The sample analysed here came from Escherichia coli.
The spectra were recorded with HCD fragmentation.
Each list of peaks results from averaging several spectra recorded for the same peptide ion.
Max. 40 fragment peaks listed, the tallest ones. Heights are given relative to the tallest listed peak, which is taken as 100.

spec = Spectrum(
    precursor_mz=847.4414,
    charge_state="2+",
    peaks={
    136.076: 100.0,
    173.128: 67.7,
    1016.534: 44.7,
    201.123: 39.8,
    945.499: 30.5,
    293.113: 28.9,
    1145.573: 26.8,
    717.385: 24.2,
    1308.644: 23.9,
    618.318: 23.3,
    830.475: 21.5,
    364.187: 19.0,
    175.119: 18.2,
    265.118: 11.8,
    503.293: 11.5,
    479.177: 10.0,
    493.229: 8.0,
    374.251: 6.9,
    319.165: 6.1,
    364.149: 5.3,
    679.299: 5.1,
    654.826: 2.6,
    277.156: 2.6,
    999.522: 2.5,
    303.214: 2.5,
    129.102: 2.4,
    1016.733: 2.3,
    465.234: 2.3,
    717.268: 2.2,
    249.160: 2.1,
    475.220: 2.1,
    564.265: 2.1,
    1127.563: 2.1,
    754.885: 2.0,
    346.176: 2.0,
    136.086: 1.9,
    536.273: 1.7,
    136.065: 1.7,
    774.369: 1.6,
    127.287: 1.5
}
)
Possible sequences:
#1 GKSLYEADLVDEAKR - near certain
Mods: none
Molecular formula: C73H120N20O26
Share of listed intensity explained: 94%
Cleavages seen: 12 of 14
Protein match: Phosphoglycerate kinase (pgk, P0A799)
Fragment annotation: 136.08 Y immonium, 173.13 internal SL-CO, 175.12 y1, 201.12 internal SL, 249.16 internal LY-CO, 265.12 internal YE-CO, 277.16 internal LY, 293.11 internal YE, 303.21 y2, 346.18 internal SLY-H2O, 364.15 internal YEA, 364.19 internal SLY, 374.25 y3, 479.18 internal YEAD, 493.23 internal SLYE, 503.29 y4, 618.32 y5, 654.83 y11++, 717.39 y6, 754.89 y13++, 830.48 y7, 945.50 y8, 1016.53 y9, 1127.56 y10-H2O, 1145.57 y10, 1308.64 y11